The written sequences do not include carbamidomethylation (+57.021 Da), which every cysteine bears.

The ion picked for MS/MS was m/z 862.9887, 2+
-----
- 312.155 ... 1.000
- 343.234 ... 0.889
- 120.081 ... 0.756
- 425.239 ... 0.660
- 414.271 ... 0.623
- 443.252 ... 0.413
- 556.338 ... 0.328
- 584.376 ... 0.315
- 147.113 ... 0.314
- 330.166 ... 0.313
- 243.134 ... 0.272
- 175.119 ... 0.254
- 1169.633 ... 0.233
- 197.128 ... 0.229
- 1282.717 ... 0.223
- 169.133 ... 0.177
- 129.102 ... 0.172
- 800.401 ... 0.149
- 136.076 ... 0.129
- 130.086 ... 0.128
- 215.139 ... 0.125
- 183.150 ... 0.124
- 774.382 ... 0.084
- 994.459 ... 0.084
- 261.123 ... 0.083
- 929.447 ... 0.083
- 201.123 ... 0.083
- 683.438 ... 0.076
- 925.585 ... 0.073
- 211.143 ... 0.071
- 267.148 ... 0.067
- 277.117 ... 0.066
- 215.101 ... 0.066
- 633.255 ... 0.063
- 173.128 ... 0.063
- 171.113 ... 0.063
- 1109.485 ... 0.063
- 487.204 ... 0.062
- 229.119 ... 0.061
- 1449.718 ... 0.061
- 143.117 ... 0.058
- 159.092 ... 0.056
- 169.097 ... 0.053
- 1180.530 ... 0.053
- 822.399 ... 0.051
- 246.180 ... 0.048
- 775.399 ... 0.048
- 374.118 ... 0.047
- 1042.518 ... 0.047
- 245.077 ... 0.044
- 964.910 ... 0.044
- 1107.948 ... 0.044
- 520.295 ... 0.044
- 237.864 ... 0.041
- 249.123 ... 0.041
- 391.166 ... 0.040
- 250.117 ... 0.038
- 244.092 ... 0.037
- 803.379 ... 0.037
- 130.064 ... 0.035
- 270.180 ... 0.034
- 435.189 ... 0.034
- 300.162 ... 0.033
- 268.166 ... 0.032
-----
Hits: {"[Formyl]-TLSLLDEELVGLAPVK": 0.85}
PTMs: formylation on the N-terminus
Elemental formula: C78H133N17O26
Theoretical neutral mass: 1723.9608 Da
Intensity explained: 74%
Protein: Rubisco expression protein (cbbX, A0A6B9XT36)
Location: 20-35
Observed mass: 1723.963 Da
Order not fixed by the main ion series: T1-L2, D6-E7, G11-L12
Explained peaks: y1-H2O (129.102); y1-NH3 (130.086); int(GL-CO) (143.117); y1 (147.113); int(AP) (169.097); int(PV-CO) (169.133); int(GL) (171.113); int(LS-CO) (173.128); int(PV) (197.128); int(LS) (201.123); a2 (215.139); int(LD) (229.119); b2 (243.134); int(DE) (245.077); y2 (246.180); int(APV) (268.166); int(LVG) (270.180); b3-H2O (312.155); b3 (330.166); y3 (343.234); int(DEE) (374.118); y4 (414.271); b4-H2O (425.239); b4 (443.252); int(LDEE) (487.204); b5 (556.338); y6 (584.376); y7 (683.438); b7 (800.401); y9 (925.585); b8 (929.447); b9 (1042.518); y11 (1169.633); y12 (1282.717)

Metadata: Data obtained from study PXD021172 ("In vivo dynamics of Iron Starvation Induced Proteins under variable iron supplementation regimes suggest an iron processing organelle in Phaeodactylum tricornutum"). Taxonomy: Phaeodactylum tricornutum. Sample conditions: material: cells. Protein digestion was performed with trypsin. Analysis was carried out on Q Exactive Plus.